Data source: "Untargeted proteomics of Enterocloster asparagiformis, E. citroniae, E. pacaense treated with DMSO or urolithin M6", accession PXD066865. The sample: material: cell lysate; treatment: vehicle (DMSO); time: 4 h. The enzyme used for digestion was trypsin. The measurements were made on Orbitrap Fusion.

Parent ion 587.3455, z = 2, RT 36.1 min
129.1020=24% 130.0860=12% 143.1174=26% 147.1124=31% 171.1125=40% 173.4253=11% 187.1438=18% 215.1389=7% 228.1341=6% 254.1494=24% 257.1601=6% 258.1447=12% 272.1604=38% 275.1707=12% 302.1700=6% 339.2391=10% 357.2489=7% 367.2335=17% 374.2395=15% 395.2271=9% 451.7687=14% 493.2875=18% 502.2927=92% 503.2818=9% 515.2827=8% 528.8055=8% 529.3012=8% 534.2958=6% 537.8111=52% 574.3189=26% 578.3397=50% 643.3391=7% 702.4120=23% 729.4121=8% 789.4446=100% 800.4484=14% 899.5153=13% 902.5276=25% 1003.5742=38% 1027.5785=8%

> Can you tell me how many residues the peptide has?
The peptide has 11 residues.

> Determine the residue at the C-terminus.
Residue: lysine (K).

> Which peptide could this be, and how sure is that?
VATISKAEVQK
Confidence: near certain, 99%

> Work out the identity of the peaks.
129.1020,y1-18
130.0860,y1-17
143.1174,a2
147.1124,y1
171.1125,b2
187.1438,internal TI-28
215.1389,internal TI
228.1341,internal VQ
254.1494,b3-18
257.1601,y2-18
258.1447,y2-17
272.1604,b3
275.1707,y2
302.1700,internal TIS
367.2335,b4-18
374.2395,y3
395.2271,y7^2
451.7687,y8^2
493.2875,y9-18^2
502.2927,y9^2
503.2818,y4
528.8055,y10-18^2
529.3012,y10-17^2
537.8111,y10^2
574.3189,y5
578.3397,p-18^2
702.4120,y6
789.4446,y7
800.4484,b8
899.5153,b9
902.5276,y8
1003.5742,y9
1027.5785,b10

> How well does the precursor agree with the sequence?
From the calculated m/z, 587.3455, an error of 0.0 ppm follows.

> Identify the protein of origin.
Large ribosomal subunit protein uL11 (rplK, C0DBQ9, [Clostridium] asparagiforme), residues 97 to 107.

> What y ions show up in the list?
y1, y2, y3, y4, y5, y6, y7, y8, y9 and y10.

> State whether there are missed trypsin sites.
Missed sites: 1, after K6.